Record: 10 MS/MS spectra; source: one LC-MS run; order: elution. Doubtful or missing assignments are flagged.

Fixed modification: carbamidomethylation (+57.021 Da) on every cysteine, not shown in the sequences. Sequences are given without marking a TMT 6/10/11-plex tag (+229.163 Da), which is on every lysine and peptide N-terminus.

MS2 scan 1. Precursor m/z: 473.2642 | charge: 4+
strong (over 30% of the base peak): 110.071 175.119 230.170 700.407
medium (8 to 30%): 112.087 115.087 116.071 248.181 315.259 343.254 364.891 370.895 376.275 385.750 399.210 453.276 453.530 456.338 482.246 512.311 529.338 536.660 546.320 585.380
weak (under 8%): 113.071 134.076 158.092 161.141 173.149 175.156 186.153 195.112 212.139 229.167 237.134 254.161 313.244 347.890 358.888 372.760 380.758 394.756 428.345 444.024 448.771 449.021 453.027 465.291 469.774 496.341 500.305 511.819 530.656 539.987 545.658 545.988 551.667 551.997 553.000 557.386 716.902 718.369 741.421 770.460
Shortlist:
1. LIEDKPRT[+79.9663]SHR - highly likely, 90%
2. LIEDKPRTS[+79.9663]HR - less likely, 10%
The site of the modification is ambiguous.
Theoretical neutral mass: 1889.0290 Da | Precursor error: -0.7 ppm | Bond coverage: 7 of 10 | Protein: Serine/arginine-rich splicing factor 6 (SRSF6, Q13247) | Position in protein: 178-188
Matched peaks (first sequence): 110.071 [immonium H] | 112.087 [immonium R-NH3] | 158.092 [y1-NH3] | 175.119 [y1] | 230.170 [whole tag] | 315.259 [a1] | 343.254 [b1] | 399.210 [y3] | 428.345 [a2] | 448.771 [precursor-H3PO4^4] | 449.021 [precursor-H3PO4^4 M+1] | 456.338 [b2] | 482.246 [y4-H3PO4] | 529.338 [b5^2] | 557.386 [a3] | 585.380 [b3] | 700.407 [b4]

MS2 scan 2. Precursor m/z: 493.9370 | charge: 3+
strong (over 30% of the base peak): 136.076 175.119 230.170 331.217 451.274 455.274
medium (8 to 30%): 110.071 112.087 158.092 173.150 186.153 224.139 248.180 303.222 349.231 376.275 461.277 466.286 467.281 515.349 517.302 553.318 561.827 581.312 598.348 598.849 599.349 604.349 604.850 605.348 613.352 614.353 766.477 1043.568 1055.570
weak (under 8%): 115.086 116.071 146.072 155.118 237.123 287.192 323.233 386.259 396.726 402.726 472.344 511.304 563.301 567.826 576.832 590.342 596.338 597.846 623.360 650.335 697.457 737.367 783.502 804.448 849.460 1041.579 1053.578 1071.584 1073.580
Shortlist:
1. TYSS[+79.9663]SLKR - about even, 50%
2. TYSSS[+79.9663]LKR - less likely, 35%
3. TYS[+79.9663]SSLKR - less likely, 10%
The site of the modification is ambiguous.
Protein: Ladinin-1 (LAD1, O00515) | Position in protein: 361-368
Matched peaks (first sequence): 112.087 [immonium R-NH3] | 136.076 [immonium Y] | 158.092 [y1-NH3] | 175.119 [y1] | 230.170 [whole tag] | 303.222 [a1] | 323.233 [y3^2] | 331.217 [b1] | 461.277 [precursor-H3PO4^3] | 466.286 [a2] | 515.349 [y2-NH3] | 553.318 [a3] | 563.301 [b3-H2O] | 581.312 [b3] | 604.349 [b7-H3PO4^2] | 604.850 [b7-H3PO4^2 M+1] | 650.335 [b4-H3PO4] | 737.367 [b5-H3PO4]

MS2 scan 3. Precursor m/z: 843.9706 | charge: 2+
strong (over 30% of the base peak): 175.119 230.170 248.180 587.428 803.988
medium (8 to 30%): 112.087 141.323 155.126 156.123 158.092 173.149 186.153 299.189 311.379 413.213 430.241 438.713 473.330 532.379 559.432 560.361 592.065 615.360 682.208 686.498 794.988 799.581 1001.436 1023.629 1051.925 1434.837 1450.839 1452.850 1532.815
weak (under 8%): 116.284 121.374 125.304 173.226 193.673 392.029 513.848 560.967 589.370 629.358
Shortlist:
1. KVIY[+79.9663]SQPSAR - more likely than not, 80%
2. KVIYS[+79.9663]QPSAR - less likely, 20%
The site of the modification is ambiguous.
Protein: Junctional adhesion molecule A (F11R, Q9Y624) | Position in protein: 277-286
Matched peaks (first sequence): 112.087 [immonium R-NH3] | 158.092 [y1-NH3] | 175.119 [y1] | 230.170 [whole tag] | 413.213 [y4-NH3] | 430.241 [y4] | 559.432 [a1] | 587.428 [b1] | 629.358 [b6^2] | 686.498 [b2] | 794.988 [precursor-H3PO4^2] | 799.581 [b3] | 1001.436 [y8]

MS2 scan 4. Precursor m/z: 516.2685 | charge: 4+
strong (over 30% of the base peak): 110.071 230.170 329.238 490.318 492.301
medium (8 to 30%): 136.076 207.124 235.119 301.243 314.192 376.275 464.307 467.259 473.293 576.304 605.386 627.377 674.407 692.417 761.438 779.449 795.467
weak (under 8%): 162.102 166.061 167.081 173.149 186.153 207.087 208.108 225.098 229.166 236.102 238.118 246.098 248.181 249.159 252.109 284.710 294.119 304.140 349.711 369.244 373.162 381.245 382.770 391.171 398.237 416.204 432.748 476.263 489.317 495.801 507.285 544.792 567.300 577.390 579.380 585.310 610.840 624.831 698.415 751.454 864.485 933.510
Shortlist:
1. VYISSPHSS[+79.9663]PAHNK - highly likely, 95%
Theoretical neutral mass: 2061.0450 Da | Precursor error: -0.1 ppm | Bond coverage: 11 of 13 | Protein: WD repeat-containing protein 11 (WDR11, Q9BZH6) | Position in protein: 201-214
Matched peaks: 110.071 [immonium H] | 136.076 [immonium Y] | 207.087 [HS-H2O internal] | 207.124 [PH-CO internal] | 225.098 [HS internal] | 230.170 [whole tag] | 235.119 [PH internal] | 252.109 [HN internal] | 301.243 [a1] | 314.192 [y3^2] | 329.238 [b1] | 349.711 [y4^2] | 376.275 [y1] | 398.237 [y5^2] | 432.748 [y6-H3PO4^2] | 464.307 [a2] | 473.293 [y2-NH3] | 476.263 [y7-H3PO4^2] | 490.318 [y2] | 492.301 [b2] | 507.285 [b7^2] | 544.792 [y8-H3PO4^2] | 577.390 [a3] | 585.310 [b9-H3PO4^2] | 605.386 [b3] | 627.377 [y3] | 674.407 [b4-H2O] | 692.417 [b4] | 698.415 [y4] | 751.454 [a5] | 761.438 [b5-H2O] | 779.449 [b5] | 795.467 [y5] | 864.485 [y6-H3PO4]

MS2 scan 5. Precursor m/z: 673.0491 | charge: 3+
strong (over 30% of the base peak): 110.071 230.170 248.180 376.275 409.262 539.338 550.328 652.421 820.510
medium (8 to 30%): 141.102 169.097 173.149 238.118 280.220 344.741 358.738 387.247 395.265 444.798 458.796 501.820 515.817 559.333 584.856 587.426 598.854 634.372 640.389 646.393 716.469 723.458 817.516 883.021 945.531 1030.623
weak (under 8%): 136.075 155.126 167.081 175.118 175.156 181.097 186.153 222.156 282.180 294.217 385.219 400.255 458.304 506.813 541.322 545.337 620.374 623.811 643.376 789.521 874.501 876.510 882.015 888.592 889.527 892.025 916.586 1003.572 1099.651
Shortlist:
1. KETVNS[+79.9663]PAIYK - almost certain, 99%
Theoretical neutral mass: 2016.1265 Da | Precursor error: -0.5 ppm | Bond coverage: 10 of 10 | Protein: Probable U3 small nucleolar RNA-associated protein 11 (UTP11, Q9Y3A2) | Position in protein: 236-246
Matched peaks: 136.075 [immonium Y] | 141.102 [PA-CO internal] | 169.097 [PA internal] | 230.170 [whole tag] | 282.180 [PAI internal] | 294.217 [b1^2] | 358.738 [b2^2] | 376.275 [y1] | 400.255 [b3-H2O^2] | 409.262 [b3^2] | 458.796 [b4^2] | 506.813 [b5-H2O^2] | 515.817 [b5^2] | 539.338 [y2] | 550.328 [b6-H3PO4^2] | 587.426 [b1] | 598.854 [b7-H3PO4^2] | 634.372 [b8-H3PO4^2] | 640.389 [precursor-H3PO4^3] | 652.421 [y3] | 716.469 [b2] | 723.458 [y4] | 789.521 [a3] | 817.516 [b3] | 820.510 [y5] | 888.592 [a4] | 889.527 [y6-H3PO4] | 916.586 [b4] | 1003.572 [y7-H3PO4] | 1030.623 [b5] | 1099.651 [b6-H3PO4]

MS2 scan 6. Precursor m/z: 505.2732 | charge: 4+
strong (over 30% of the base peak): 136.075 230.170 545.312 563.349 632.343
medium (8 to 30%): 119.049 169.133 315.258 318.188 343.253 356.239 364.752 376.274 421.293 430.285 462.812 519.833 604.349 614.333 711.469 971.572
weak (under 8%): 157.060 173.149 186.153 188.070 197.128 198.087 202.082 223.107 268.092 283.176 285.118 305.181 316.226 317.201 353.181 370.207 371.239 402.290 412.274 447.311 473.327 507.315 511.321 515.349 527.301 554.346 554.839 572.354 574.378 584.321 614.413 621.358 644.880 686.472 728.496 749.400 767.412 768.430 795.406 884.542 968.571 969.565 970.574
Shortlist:
1. LSDSYSNT[+79.9663]LPVRK - highly likely, 95%
Theoretical neutral mass: 2017.0651 Da | Precursor error: -0.7 ppm | Bond coverage: 9 of 12 | Protein: BAR/IMD domain-containing adapter protein 2 (BAIAP2, Q9UQB8) | Position in protein: 333-345
Matched peaks: 136.075 [immonium Y] | 169.133 [PV-CO internal] | 197.128 [PV internal] | 202.082 [SN internal] | 230.170 [whole tag] | 315.258 [a1] | 316.226 [y3^2] | 343.253 [b1] | 356.239 [y4-NH3^2] | 364.752 [y4^2] | 376.274 [y1] | 402.290 [a2] | 412.274 [b2-H2O] | 421.293 [y5^2] | 430.285 [b2] | 462.812 [y6-H3PO4^2] | 515.349 [y2-NH3] | 519.833 [y7-H3PO4^2] | 527.301 [b3-H2O] | 545.312 [b3] | 563.349 [y8-H3PO4^2] | 604.349 [a4] | 614.333 [b4-H2O] | 614.413 [y3-NH3] | 632.343 [b4] | 644.880 [y9-H3PO4^2] | 711.469 [y4-NH3] | 728.496 [y4] | 767.412 [a5] | 795.406 [b5]

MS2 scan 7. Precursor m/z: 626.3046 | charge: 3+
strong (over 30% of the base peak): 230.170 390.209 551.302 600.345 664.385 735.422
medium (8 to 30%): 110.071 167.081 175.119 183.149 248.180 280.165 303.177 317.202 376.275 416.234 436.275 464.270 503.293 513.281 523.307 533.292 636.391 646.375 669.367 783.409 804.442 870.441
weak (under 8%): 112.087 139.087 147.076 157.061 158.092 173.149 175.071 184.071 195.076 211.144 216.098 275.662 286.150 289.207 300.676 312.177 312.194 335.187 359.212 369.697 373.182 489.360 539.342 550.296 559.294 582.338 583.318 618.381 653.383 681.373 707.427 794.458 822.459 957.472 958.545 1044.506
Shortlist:
1. SFSLASSSNS[+79.9663]PISQR - almost certain, 99%
Theoretical neutral mass: 1875.8931 Da | Precursor error: -0.6 ppm | Bond coverage: 11 of 14 | Protein: Oxysterol-binding protein-related protein 11 (OSBPL11, Q9BXB4) | Position in protein: 172-186
Matched peaks: 112.087 [immonium R-NH3] | 147.076 [SS-CO internal] | 157.061 [SS-H2O internal] | 158.092 [y1-NH3] | 175.071 [SS internal] | 175.119 [y1] | 183.149 [PI-CO internal] | 211.144 [PI internal] | 216.098 [SQ internal] | 230.170 [whole tag] | 286.150 [y2-NH3] | 289.207 [a1] | 300.676 [y5^2] | 303.177 [y2] | 317.202 [b1] | 335.187 [y6-H3PO4^2] | 373.182 [y3-NH3] | 390.209 [y3] | 436.275 [a2] | 464.270 [b2] | 503.293 [y4] | 523.307 [a3] | 533.292 [b3-H2O] | 551.302 [b3] | 582.338 [y5-H2O] | 583.318 [y5-NH3] | 600.345 [y5] | 636.391 [a4] | 646.375 [b4-H2O] | 664.385 [b4] | 669.367 [y6-H3PO4] | 707.427 [a5] | 735.422 [b5] | 783.409 [y7-H3PO4] | 794.458 [a6] | 804.442 [b6-H2O] | 822.459 [b6] | 870.441 [y8-H3PO4] | 957.472 [y9-H3PO4] | 1044.506 [y10-H3PO4]

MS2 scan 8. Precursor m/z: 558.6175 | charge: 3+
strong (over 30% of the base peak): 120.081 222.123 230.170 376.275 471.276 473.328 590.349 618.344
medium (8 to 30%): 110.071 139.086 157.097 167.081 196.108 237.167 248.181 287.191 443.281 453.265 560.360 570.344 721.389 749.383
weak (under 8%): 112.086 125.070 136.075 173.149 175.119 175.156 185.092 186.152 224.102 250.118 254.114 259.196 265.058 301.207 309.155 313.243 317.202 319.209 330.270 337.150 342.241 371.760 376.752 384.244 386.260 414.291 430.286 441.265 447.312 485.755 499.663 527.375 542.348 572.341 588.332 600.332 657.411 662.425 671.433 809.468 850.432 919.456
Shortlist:
1. GPSFMTS[+79.9663]PSPK - almost certain, 98%
Theoretical neutral mass: 1672.8301 Da | Precursor error: +0.3 ppm | Bond coverage: 10 of 10 | Protein: Claspin (CLSPN, Q9HAW4) | Position in protein: 1308-1318
Matched peaks: 120.081 [immonium F] | 157.097 [PS-CO internal] | 167.081 [PS-H2O internal] | 185.092 [PS internal] | 230.170 [whole tag] | 237.167 [y2^2] | 259.196 [a1] | 265.058 [S[+79.9663]P internal] | 287.191 [b1] | 376.275 [y1] | 384.244 [b2] | 443.281 [a3] | 453.265 [b3-H2O] | 471.276 [b3] | 473.328 [y2] | 542.348 [y3-H2O] | 560.360 [y3] | 590.349 [a4] | 600.332 [b4-H2O] | 618.344 [b4] | 657.411 [y4] | 721.389 [a5] | 749.383 [b5] | 850.432 [b6] | 919.456 [b7-H3PO4]

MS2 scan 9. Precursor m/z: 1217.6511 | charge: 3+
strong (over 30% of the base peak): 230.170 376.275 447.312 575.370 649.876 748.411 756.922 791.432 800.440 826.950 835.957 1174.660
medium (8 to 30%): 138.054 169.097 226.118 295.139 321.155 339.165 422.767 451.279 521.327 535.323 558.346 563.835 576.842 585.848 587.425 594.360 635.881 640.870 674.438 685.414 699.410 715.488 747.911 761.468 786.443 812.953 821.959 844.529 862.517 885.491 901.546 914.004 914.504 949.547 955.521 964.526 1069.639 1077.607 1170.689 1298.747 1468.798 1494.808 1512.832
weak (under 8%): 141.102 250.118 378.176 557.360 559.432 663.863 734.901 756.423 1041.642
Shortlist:
1. KQEGPATQVDSAVGTLPATS[+79.9663]PQSTSVQAK - more likely than not, 75%
2. KQEGPATQVDSAVGT[+79.9663]LPATSPQSTSVQAK - less likely, 10%
3. KQEGPATQVDSAVGTLPAT[+79.9663]SPQSTSVQAK - less likely, 10%
The site of the modification is ambiguous.
Protein: Isoform 6 of Treacle protein (TCOF1, Q13428-6) | Position in protein: 1054-1082
Matched peaks (first sequence): 141.102 [PA-CO internal] | 169.097 [PA internal] | 226.118 [PQ internal] | 230.170 [whole tag] | 376.275 [y1] | 422.767 [b3^2] | 447.312 [y2] | 451.279 [b4^2] | 535.323 [b6^2] | 557.360 [y3-H2O] | 558.346 [y3-NH3] | 559.432 [a1] | 575.370 [y3] | 576.842 [b7-H2O^2] | 585.848 [b7^2] | 587.425 [b1] | 640.870 [b8-H2O^2] | 649.876 [b8^2] | 674.438 [y4] | 699.410 [b9^2] | 715.488 [b2] | 747.911 [b10-H2O^2] | 748.411 [b10-NH3^2] | 756.922 [b10^2] | 761.468 [y5] | 791.432 [b11-H2O^2] | 800.440 [b11^2] | 826.950 [b12-H2O^2] | 835.957 [b12^2] | 844.529 [b3] | 862.517 [y6] | 885.491 [b13^2] | 901.546 [b4] | 914.004 [b14^2] | 914.504 [b14^2 M+1] | 949.547 [y7] | 955.521 [b15-H2O^2] | 964.526 [b15^2] | 1041.642 [a6] | 1069.639 [b6] | 1077.607 [y8] | 1170.689 [b7] | 1174.660 [y9] | 1298.747 [b8] | 1512.832 [b10]

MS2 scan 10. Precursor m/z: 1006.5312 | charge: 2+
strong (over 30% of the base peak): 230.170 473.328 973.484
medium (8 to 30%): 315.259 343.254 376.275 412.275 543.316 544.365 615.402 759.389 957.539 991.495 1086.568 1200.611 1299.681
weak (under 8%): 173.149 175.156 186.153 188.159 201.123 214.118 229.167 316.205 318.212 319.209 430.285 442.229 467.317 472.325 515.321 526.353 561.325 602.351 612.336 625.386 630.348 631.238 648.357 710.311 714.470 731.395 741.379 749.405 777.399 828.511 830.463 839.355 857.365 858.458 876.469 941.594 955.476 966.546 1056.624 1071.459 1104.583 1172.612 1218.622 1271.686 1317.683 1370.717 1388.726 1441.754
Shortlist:
1. ISMS[+79.9663]EVDLNVAAPK - more likely than not, 80%
2. IS[+79.9663]MSEVDLNVAAPK - less likely, 20%
The site of the modification is ambiguous.
Protein: Neuroblast differentiation-associated protein AHNAK (AHNAK, Q09666) | Position in protein: 569-582
Matched peaks (first sequence): 214.118 [NV internal] | 230.170 [whole tag] | 315.259 [a1] | 343.254 [b1] | 376.275 [y1] | 412.275 [b2-H2O] | 430.285 [b2] | 442.229 [VDLN internal] | 473.328 [y2] | 526.353 [y3-H2O] | 543.316 [b3-H2O] | 544.365 [y3] | 561.325 [b3] | 615.402 [y4] | 630.348 [b4-H3PO4] | 710.311 [b4-H2O] | 714.470 [y5] | 759.389 [b5-H3PO4] | 828.511 [y6] | 839.355 [b5-H2O] | 857.365 [b5] | 858.458 [b6-H3PO4] | 941.594 [y7] | 957.539 [precursor-H3PO4^2] | 973.484 [b7-H3PO4] | 1056.624 [y8] | 1071.459 [b7] | 1086.568 [b8-H3PO4] | 1200.611 [b9-H3PO4] | 1299.681 [b10-H3PO4] | 1370.717 [b11-H3PO4] | 1441.754 [b12-H3PO4]

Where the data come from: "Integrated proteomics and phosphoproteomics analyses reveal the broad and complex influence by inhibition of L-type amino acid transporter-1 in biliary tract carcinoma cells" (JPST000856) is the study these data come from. The specimen is from Homo sapiens. Experimental condition: strain: HuCCT1; material: biliary tract cancer cells; extract: IMAC phosphopeptide enrichment. Enzymatic digestion was performed using trypsin. The instrument used was Q Exactive.